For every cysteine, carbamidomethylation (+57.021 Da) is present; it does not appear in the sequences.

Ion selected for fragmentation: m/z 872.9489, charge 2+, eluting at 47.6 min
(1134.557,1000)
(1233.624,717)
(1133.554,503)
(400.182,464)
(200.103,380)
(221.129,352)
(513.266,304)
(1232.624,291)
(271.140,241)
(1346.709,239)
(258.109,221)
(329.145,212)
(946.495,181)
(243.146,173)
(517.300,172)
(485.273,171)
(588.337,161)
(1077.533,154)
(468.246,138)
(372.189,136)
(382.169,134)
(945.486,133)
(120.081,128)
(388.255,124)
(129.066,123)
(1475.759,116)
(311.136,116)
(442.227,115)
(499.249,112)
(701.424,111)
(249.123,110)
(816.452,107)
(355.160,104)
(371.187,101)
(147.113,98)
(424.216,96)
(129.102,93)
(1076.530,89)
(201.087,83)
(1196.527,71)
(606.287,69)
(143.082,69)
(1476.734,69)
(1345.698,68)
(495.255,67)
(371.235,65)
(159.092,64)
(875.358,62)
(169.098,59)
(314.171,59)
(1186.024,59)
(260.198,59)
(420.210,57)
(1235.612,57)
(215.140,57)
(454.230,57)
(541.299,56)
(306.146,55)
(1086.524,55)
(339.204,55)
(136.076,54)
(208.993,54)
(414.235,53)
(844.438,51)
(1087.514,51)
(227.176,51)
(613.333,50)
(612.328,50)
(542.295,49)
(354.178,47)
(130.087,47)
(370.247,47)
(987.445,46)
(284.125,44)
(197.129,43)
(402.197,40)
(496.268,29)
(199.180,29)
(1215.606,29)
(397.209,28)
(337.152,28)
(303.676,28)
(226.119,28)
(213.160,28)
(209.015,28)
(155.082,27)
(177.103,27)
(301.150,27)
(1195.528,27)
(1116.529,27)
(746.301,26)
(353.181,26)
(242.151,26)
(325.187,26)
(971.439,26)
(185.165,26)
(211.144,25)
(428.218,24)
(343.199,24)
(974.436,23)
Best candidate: AAGAEIVGMEDLAEQIK (99%)
Mods: none | Chemical formula: C74H125N19O27S | Matched intensity: 46% | Backbone bonds with an ion: 15 of 16 | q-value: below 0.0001 | Order taken from the database: none
Fragment assignments: y1-H2O+ (129.102), y1-NH3+ (130.087), b2+ (143.082), y1+ (147.113), b3+ (200.103), a4+ (243.146), internal-GAE (258.109), y2+ (260.198), b4+ (271.140), internal-AEQ-H2O (311.136), internal-AEI (314.171), internal-AEQ (329.145), y3-H2O+ (370.247), a5+ (372.189), b5-H2O+ (382.169), y3+ (388.255), b5+ (400.182), internal-LAEQ (442.227), a6+ (485.273), b6-H2O+ (495.255), b6+ (513.266), y4+ (517.300), y5+ (588.337), b7+ (612.328), y6+ (701.424), y7+ (816.452), y8+ (945.486), y9+ (1076.530), y10-NH3+ (1116.529), y10+ (1133.554), y11-NH3+ (1215.606), y11+ (1232.624), y12+ (1345.698)

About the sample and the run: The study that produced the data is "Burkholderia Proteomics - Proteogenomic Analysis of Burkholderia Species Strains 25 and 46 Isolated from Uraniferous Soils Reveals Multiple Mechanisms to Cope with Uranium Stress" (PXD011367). Species of origin: Burkholderia sp. H5.7(2011). Sample conditions: strain: SRS-46; genome: SAMN08567954; material: cells; treatment: uranyl nitrate; dose: 1000 µM uranium; time: 1 day; medium: 4 M medium with 0.04% yeast extract. enzyme=trypsin. The data come from Q Exactive.